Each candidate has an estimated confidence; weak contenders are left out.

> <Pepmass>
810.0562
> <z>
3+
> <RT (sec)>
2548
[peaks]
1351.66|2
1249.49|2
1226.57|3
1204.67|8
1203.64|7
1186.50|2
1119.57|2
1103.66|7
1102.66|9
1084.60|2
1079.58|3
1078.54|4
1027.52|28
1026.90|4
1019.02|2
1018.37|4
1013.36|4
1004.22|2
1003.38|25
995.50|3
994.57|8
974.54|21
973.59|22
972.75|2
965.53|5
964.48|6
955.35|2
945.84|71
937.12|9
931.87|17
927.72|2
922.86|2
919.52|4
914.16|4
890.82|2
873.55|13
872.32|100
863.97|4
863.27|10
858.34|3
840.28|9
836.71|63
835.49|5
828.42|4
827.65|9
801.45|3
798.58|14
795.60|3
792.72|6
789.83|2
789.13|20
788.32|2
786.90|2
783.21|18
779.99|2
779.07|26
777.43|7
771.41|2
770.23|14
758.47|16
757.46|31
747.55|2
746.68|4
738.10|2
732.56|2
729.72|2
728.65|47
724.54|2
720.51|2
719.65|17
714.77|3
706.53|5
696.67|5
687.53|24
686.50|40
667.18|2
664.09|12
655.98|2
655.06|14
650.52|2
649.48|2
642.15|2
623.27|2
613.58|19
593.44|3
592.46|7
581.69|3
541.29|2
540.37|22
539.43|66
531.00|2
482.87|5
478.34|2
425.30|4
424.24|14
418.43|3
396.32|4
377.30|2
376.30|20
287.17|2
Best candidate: [TMT6plex]-GHPAGGEENM[Oxidation]TETDAFYK[TMT6plex]
Assignment confidence: 0.99
Error: +2.0 ppm
Explained intensity: 66%
Bonds covered: 16 of 17
Observed mass: 2427.147 Da
What each peak is:
287.17 b1+
376.30 y1+
377.30 y1+ 13C
396.32 a2+
424.24 b2+
425.30 b2+ 13C
482.87 b8++
539.43 y2+
540.37 y2+ 13C
592.46 b4+
593.44 b4+ 13C
613.58 b10++
649.48 b5+
655.06 b11-H2O++
664.09 b11++
686.50 y3+
706.53 b6+
728.65 b12++
757.46 y4+
758.47 y4+ 13C
779.07 b13++
827.65 b14-H2O++
835.49 b7+
836.71 b14++
872.32 b15++ or y5+
945.84 b16++
964.48 b8+
973.59 y6+
1003.38 y16++
1026.90 b17++
1078.54 b9+
1079.58 b9+ 13C
1102.66 y7+
1103.66 y7+ 13C
1203.64 y8+

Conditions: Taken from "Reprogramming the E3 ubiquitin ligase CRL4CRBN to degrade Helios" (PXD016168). organism=Homo sapiens. Conditions of this sample: run type: fraction series; strain: Jurkat; material: cells; health: T-cell acute lymphoblastic leukemia cell line; time: 4 hours; tmt channels: vehicle (DMSO) x3, ALV1 1 µM, ALV2 1 µM; fraction: 8. Cleaved with trypsin. Acquired on Orbitrap Fusion Lumos with CID. Fragments were measured at unit resolution, so match them within 0.5 m/z.